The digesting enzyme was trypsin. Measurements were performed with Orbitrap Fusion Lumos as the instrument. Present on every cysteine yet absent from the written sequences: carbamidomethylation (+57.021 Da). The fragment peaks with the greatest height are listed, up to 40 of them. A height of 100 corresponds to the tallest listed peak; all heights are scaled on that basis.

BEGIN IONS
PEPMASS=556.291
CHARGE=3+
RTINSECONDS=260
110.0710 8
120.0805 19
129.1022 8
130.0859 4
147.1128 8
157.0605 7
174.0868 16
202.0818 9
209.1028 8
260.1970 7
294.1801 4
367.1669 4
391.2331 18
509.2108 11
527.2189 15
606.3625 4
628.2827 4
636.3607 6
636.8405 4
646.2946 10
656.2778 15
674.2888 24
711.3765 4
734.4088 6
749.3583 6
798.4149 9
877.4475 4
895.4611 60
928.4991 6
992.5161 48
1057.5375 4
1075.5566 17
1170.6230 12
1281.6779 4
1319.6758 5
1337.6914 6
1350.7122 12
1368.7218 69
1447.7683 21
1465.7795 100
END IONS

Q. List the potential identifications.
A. NSPPTLEGQHSKPFK
Match confidence: 0.99

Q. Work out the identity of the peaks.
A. 147.1128 y1; 294.1801 y2; 391.2331 y3; 606.3625 y5; 928.4991 y8; 1057.5375 y9; 1170.6230 y10; 1368.7218 y12; 1465.7795 y13; 202.0818 b2; 129.1022 y1-H2O; 130.0859 y1-NH3; 1350.7122 y12-H2O; 1447.7683 y13-H2O; 174.0868 a2; 110.0710 imm H; 120.0805 imm F

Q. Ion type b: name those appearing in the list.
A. b2.

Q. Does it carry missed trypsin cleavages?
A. No missed cleavages.

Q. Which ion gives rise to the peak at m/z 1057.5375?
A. The m/z 1057.5375 peak is y9, meaning the last 9 residues (EGQHSKPFK), charge 1+.